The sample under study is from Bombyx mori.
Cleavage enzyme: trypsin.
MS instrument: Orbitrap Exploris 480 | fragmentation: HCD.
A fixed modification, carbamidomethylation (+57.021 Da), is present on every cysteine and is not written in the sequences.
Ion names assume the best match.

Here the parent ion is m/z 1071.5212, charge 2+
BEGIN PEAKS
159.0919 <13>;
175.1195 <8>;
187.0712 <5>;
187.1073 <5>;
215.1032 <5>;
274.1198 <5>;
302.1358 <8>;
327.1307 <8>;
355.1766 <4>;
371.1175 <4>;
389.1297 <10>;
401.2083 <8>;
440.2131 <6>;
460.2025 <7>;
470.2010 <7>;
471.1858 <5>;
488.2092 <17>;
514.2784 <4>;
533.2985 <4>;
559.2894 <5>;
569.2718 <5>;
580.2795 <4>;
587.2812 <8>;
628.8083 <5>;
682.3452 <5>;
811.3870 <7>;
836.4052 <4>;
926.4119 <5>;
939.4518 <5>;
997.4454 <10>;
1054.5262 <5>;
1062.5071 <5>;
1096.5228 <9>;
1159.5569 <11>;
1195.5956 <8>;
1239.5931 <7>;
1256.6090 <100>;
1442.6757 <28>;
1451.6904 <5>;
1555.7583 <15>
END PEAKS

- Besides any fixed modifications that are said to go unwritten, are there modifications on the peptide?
  Negative.

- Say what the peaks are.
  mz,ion
175.1195,y(1)+
836.4052,y(6)+
1062.5071,y(8)+
1159.5569,y(9)+
580.2795,y(9)++
1256.6090,y(10)+
628.8083,y(10)++
1442.6757,y(12)+
1555.7583,y(13)+
274.1198,b(2)+
587.2812,b(5)+
1239.5931,y(10)-NH3+
355.1766,b(3)-H2O+
470.2010,b(4)-H2O+
569.2718,b(5)-H2O+
559.2894,a(5)+
187.0712,internal GE
187.1073,internal SV
215.1032,internal VD
302.1358,internal SVD
460.2025,internal WSW
159.0919,immonium W

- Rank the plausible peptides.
  1. WSVDVIGEPPPETTWSWR [99%]

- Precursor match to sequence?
  We calculate m/z 1071.5182, so the error is +2.8 ppm.

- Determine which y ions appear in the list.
  y1, y6, y8, y9, y10, y12 and y13.

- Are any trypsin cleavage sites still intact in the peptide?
  No site was missed.

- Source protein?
  Hemolin (A0A8R2M820), residues 3587 to 3604.